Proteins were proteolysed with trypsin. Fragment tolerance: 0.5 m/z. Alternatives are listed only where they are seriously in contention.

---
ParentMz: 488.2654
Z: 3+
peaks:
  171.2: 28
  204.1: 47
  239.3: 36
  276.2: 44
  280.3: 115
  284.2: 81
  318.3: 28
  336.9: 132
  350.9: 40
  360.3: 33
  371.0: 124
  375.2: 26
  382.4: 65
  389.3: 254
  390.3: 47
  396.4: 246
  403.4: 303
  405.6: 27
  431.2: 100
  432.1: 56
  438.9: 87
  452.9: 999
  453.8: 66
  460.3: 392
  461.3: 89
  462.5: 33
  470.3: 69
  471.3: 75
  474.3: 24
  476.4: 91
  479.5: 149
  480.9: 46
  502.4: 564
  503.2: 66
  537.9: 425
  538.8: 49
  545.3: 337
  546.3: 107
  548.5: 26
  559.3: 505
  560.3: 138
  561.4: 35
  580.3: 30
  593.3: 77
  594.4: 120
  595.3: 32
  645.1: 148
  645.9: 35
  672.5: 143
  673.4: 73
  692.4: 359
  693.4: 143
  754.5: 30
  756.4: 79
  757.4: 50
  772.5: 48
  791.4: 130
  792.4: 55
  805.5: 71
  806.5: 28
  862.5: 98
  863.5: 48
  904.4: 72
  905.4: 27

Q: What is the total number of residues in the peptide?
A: A total of 12 residues.

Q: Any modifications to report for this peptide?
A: Yes. To be listed: carbamidomethylation on C5.

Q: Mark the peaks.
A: 276.2 y2, 280.3 y5^2, 336.9 y6^2, 389.3 y3, 390.3 y3 isotope, 396.4 b6^2, 452.9 b7^2, 460.3 y4, 461.3 y4 isotope, 502.4 b8^2, 537.9 b9^2, 559.3 y5, 560.3 y5 isotope, 594.4 b10^2, 645.1 b11^2, 672.5 y6, 673.4 y6 isotope, 692.4 b5, 693.4 b5 isotope, 754.5 y7-NH3, 791.4 b6, 792.4 b6 isotope, 904.4 b7, 905.4 b7 isotope

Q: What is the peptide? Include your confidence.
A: YRPDC[Carbamidomethyl]VIVAITR [very strong, 99%]

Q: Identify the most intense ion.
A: The identity of the m/z 452.9 peak is b7^2: the first 7 residues (YRPDCVI), charge 2+.

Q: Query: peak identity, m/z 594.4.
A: mz=594.4; ion=b10^2; description=the first 10 residues (YRPDCVIVAI), charge 2+

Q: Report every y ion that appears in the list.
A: y2, y3, y4, y5 and y6.